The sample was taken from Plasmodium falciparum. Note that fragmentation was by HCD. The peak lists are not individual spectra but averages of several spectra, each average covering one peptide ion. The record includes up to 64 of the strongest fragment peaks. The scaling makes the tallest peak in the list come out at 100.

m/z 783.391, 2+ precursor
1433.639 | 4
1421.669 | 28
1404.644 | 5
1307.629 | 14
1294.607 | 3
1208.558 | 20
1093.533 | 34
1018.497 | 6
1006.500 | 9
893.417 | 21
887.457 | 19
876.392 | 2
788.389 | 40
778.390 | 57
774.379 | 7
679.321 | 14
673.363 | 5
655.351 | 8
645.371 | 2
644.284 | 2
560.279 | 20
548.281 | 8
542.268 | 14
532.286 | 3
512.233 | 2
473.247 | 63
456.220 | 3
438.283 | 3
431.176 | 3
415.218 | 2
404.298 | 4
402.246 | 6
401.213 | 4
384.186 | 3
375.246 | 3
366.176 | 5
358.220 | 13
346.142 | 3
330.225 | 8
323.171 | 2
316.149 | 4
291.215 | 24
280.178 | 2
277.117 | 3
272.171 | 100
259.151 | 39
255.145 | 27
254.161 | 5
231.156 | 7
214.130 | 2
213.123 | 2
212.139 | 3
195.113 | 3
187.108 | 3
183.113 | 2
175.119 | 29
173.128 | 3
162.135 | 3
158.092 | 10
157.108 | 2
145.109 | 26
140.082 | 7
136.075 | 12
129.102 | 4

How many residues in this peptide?
12 amino acid residues.

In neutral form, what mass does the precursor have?
Mass (neutral) 1564.767 Da, computed as (m/z − 1.00728) × 2.

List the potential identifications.
(itraq4)-NVDSIDVMFEPR [99%]

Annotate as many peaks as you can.
y1 = 175.119, y2 = 272.171, y3 = 401.213, y4 = 548.281, y5 = 679.321, y6 = 778.390, y7 = 893.417, y8 = 1006.500, y9 = 1093.533, y10 = 1208.558, y11 = 1307.629, b1 = 259.151, b2 = 358.220, b3 = 473.247, b4 = 560.279, b5 = 673.363, b6 = 788.389, b7 = 887.457, b8 = 1018.497, b10 = 1294.607, y1-H2O = 157.108, y1-NH3 = 158.092, y2-H2O = 254.161, y2-NH3 = 255.145, y3-NH3 = 384.186, y7-NH3 = 876.392, b3-NH3 = 456.220, b4-H2O = 542.268, b5-H2O = 655.351, a1 = 231.156, a2 = 330.225, a4 = 532.286, a5 = 645.371, precursor-H2O 2+ = 774.379, FE internal = 277.117, DSI internal = 316.149, DVM internal = 346.142, VDSI internal = 415.218, DSID internal = 431.176, whole tag = 145.109

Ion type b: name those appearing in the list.
b1, b2, b3, b4, b5, b6, b7, b8 and b10.

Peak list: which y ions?
y1, y2, y3, y4, y5, y6, y7, y8, y9, y10 and y11.

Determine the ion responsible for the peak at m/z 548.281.
The m/z 548.281 peak is y4, meaning the last 4 residues (FEPR), charge 1+.